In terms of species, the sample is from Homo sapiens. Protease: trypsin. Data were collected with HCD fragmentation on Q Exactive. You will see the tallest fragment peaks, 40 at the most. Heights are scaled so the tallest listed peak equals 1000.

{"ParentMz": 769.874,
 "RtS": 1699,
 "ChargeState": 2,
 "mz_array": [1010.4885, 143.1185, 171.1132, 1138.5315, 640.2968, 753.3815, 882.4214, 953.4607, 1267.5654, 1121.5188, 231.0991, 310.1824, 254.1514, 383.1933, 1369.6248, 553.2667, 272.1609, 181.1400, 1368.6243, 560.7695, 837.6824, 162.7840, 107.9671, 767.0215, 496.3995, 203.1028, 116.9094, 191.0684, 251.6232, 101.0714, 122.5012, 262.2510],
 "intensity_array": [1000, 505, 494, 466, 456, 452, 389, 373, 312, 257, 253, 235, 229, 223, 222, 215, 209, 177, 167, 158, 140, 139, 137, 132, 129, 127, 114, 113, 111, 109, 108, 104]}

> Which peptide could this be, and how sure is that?
  AVTEQGAELSNEER(+6), 99%

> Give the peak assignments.
181.14	y1
310.18	y2
553.27	y4
640.30	y5
753.38	y6
882.42	y7
953.46	y8
1010.49	y9
1138.53	y10
1267.57	y11
1368.62	y12
171.11	b2
272.16	b3
1121.52	y10-NH3
560.77	y10-H2O 2+
254.15	b3-H2O
383.19	b4-H2O
143.12	a2
203.10	internal-TE-CO
231.10	internal-TE
101.07	immonium Q
1369.62	y12 13C

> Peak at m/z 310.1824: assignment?
The ion at m/z 310.1824 is y2, corresponding to the last 2 residues (ER), charge 1+.

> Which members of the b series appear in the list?
b2 and b3.

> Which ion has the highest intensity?
Peak m/z 1010.4885 -> y9: the last 9 residues (GAELSNEER), charge 1+.

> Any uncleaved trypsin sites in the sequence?
No missed cleavages.